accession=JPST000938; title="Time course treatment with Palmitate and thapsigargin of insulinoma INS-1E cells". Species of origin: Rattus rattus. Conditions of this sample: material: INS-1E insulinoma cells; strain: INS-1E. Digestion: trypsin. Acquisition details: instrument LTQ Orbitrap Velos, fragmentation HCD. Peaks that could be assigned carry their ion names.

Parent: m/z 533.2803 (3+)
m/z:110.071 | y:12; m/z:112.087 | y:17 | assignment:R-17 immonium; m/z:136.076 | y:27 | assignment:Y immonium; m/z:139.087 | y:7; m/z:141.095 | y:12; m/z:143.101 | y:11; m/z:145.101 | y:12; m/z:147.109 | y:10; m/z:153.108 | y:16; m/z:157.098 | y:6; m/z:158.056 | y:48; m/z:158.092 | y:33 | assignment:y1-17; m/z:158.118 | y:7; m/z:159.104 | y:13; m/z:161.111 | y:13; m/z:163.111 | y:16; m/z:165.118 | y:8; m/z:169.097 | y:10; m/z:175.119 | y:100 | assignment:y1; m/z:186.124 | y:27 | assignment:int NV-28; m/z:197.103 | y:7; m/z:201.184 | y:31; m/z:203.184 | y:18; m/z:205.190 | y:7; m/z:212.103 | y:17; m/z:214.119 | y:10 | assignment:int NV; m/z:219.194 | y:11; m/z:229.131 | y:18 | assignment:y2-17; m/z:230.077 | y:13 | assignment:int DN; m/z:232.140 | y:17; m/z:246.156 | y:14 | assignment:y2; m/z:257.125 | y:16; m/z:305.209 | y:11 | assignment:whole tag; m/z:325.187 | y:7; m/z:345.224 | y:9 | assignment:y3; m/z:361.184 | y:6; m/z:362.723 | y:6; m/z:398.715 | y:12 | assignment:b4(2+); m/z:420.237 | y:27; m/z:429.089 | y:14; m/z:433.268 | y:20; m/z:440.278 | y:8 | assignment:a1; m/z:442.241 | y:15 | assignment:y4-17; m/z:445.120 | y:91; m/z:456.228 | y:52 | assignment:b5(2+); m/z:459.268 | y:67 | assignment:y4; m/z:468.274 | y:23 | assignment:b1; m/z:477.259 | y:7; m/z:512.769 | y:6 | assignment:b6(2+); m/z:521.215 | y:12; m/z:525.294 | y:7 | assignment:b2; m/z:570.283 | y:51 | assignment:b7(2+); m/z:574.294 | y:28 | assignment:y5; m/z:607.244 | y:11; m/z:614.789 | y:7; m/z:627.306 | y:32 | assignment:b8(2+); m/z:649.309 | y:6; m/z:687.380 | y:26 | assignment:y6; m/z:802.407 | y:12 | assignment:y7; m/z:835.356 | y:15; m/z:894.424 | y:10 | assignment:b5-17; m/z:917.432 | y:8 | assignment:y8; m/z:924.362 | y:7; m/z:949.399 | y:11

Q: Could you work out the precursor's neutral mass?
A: Evaluating 3 × (m/z − 1.00728) gives 1596.819 Da.

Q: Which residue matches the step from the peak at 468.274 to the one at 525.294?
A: They sit 57.020 apart, and that matches glycine (G) (residue mass 57.021).

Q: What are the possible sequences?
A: [iTRAQ8plex]-YGRDDIDNVAR
Assignment confidence: 99%